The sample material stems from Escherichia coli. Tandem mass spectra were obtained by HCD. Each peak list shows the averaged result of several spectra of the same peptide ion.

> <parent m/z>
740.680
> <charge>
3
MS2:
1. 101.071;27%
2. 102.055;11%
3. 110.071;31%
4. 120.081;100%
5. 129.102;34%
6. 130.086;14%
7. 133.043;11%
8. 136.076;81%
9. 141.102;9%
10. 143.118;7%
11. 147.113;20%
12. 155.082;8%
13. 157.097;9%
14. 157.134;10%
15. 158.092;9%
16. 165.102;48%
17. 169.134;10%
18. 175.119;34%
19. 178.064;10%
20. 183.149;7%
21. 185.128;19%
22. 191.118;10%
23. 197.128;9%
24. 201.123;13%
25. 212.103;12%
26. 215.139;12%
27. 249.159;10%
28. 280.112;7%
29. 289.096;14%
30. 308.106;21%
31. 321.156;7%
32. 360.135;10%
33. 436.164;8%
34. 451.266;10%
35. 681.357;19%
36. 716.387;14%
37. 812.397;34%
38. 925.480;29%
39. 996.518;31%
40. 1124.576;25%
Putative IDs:
  SEGEVMRFC[Carbamidomethyl]QALMTELYR	90%
PTMs: carbamidomethylation on C9 | Calculated monoisotopic mass: 2219.0173 Da | Explained intensity: 64% | Backbone bonds with an ion: 7 of 17
Fragment matches: y1 175.12, y3 451.27, y5 681.36, y6 812.40, y7 925.48, y8 996.52, y9 1124.58, y1-NH3 158.09, y2-NH3 321.16, int. AL-CO 157.13, int. AL 185.13, int. FC[Carbamidomethyl]-CO 280.11, int. C[Carbamidomethyl]Q 289.10, int. FC[Carbamidomethyl] 308.11, int. C[Carbamidomethyl]QA 360.14, int. FC[Carbamidomethyl]Q 436.16, Q immonium 101.07, E immonium 102.06, F immonium 120.08, C(cam) immonium 133.04, Y immonium 136.08